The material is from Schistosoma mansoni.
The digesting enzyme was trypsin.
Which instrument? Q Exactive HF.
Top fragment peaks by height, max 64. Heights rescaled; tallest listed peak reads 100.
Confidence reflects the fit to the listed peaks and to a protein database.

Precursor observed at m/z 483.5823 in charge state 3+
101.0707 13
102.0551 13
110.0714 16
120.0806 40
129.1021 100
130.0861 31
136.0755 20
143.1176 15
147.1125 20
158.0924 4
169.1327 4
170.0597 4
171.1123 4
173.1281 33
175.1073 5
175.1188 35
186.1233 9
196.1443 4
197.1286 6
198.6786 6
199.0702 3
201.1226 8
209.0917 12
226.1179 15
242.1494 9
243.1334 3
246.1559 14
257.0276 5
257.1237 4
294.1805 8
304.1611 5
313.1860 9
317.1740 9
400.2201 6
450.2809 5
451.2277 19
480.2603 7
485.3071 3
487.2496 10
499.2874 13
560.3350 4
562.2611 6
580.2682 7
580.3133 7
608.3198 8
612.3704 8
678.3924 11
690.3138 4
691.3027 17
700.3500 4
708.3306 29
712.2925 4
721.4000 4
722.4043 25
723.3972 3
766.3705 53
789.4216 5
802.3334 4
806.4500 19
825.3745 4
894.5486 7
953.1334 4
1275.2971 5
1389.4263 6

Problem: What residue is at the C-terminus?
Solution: It is arginine (R).

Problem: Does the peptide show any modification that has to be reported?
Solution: Modifications to report: none.

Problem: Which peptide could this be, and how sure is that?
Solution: VGKVDIEQEFER [0.99]

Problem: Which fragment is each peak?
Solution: 129.1021 [a2]; 120.0806 [immonium F]; 175.1188 [y1]; 708.3306 [y5]; 451.2277 [y3]; 691.3027 [y5-NH3]; 226.1179 [y3++]; 499.2874 [b5]; 101.0707 [immonium Q]; 102.0551 [immonium E]; 612.3704 [b6]; 580.2682 [y4]; 562.2611 [y4-H2O]; 400.2201 [GKVD internal]; 304.1611 [y2]; 690.3138 [y5-H2O]; 158.0924 [y1-NH3]; 723.3972 [b7-H2O]

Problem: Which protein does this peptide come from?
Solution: Putative arginine/serine-rich splicing factor (G4VRU2), residues 22 to 33.

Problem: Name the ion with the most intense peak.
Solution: m/z 129.1021 is labelled a2, which refers to the first 2 residues (VG), charge 1+, minus CO.

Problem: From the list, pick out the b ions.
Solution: b5 and b6.

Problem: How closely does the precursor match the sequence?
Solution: Calculation gives m/z 483.5842, hence an error of -3.9 ppm.